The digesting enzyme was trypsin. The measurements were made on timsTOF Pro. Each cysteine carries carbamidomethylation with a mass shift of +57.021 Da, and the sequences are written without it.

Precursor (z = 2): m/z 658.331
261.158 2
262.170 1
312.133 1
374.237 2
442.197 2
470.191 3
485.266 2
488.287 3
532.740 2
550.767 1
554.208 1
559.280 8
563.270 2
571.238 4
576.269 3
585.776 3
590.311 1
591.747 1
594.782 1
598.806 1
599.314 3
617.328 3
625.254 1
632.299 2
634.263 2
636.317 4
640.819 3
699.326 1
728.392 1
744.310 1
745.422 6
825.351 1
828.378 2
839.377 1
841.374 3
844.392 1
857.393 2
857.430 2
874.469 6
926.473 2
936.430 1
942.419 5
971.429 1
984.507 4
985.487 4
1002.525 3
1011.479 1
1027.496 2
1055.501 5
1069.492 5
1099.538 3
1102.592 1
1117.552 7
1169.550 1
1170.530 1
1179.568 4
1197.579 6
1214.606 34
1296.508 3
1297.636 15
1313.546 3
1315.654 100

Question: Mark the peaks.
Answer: {"y2": 261.158, "y3": 374.237, "y4": 488.287, "y5": 617.328, "y6": 745.422, "y7": 874.469, "y8": 1002.525, "y9": 1117.552, "y9++": 559.280, "y10": 1214.606, "b4": 442.197, "b5": 571.238, "b6": 699.326, "b7": 828.378, "b8": 942.419, "b9": 1055.501, "b10": 1169.550, "y5-H2O": 599.314, "y6-NH3": 728.392, "y8-H2O": 984.507, "y9-H2O": 1099.538, "y9-NH3++": 550.767, "y10-NH3": 1197.579, "y10-H2O++": 598.806, "b5-NH3": 554.208, "b10-H2O++": 576.269, "parent": 1315.654, "int PDQE": 470.191}

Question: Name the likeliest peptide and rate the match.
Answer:
1. TPDQEKENLNK (confidence 99%)

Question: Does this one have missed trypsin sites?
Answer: The peptide has 1, after K6.

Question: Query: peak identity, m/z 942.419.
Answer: m/z 942.419 is assigned as b8, that is, the first 8 residues (TPDQEKEN), charge 1+.